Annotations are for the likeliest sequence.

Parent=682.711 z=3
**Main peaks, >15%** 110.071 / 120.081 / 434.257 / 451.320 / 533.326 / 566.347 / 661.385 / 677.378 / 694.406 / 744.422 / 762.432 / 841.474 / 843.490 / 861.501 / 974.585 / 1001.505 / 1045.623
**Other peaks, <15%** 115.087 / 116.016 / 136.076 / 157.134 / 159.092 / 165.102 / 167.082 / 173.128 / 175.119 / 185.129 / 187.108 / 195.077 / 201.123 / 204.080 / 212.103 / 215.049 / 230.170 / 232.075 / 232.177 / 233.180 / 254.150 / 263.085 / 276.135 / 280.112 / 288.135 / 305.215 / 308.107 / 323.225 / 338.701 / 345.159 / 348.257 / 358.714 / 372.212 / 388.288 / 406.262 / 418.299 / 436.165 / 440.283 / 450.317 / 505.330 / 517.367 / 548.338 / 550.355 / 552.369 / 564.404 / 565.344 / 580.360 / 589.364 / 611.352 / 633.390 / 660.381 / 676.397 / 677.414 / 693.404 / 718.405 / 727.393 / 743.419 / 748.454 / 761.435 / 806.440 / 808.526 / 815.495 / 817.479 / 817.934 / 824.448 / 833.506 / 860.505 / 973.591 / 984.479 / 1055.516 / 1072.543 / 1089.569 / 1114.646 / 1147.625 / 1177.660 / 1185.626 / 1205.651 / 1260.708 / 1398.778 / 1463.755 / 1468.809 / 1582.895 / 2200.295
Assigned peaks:
451.320	y1
566.347	y2
694.406	y3
841.474	y4
1001.505	y5
1072.543	y6
1185.626	y7
434.257	b1
533.326	b2
661.385	b3
762.432	b4
861.501	b5
974.585	b6
1045.623	b7
1205.651	b8
548.338	y2-H2O
676.397	y3-H2O
677.378	y3-NH3
338.701	y3-H2O^2
824.448	y4-NH3
984.479	y5-NH3
1055.516	y6-NH3
744.422	b4-H2O
843.490	b5-H2O
1463.755	b10-NH3
406.262	a1
505.330	a2
633.390	a3
833.506	a5
1177.660	a8
157.134	internal-LA-CO
173.128	internal-TV-CO
185.129	internal-LA
201.123	internal-TV
204.080	internal-AC[Carbamidomethyl]-CO
232.075	internal-AC[Carbamidomethyl]
276.135	internal-FQ
280.112	internal-C[Carbamidomethyl]F-CO
308.107	internal-C[Carbamidomethyl]F
345.159	internal-LAC[Carbamidomethyl]
436.165	internal-C[Carbamidomethyl]FQ
120.081	imm F
305.215	tag ion
Putative peptide: [TMTpro]-EVQTVLAC[Carbamidomethyl]FQDK[TMTpro] (99%)
Elemental formula: C78[13C]14H150N18[15N]4O27S
Theoretical neutral mass: 2045.1113 Da
Species: Rattus norvegicus
Observed mass: 2045.111 Da
Stretches of unproven order: none

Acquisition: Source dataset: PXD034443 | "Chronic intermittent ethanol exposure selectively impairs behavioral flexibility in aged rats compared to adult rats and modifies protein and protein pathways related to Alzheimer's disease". Source organism: Rattus norvegicus. Experimental condition: material: hippocampus; time: aged (70 weeks old at start); tmt mix: ethanol gavage and water gavage rats; fraction: 6. Digestion protease: trypsin. Data acquired on Q Exactive HF.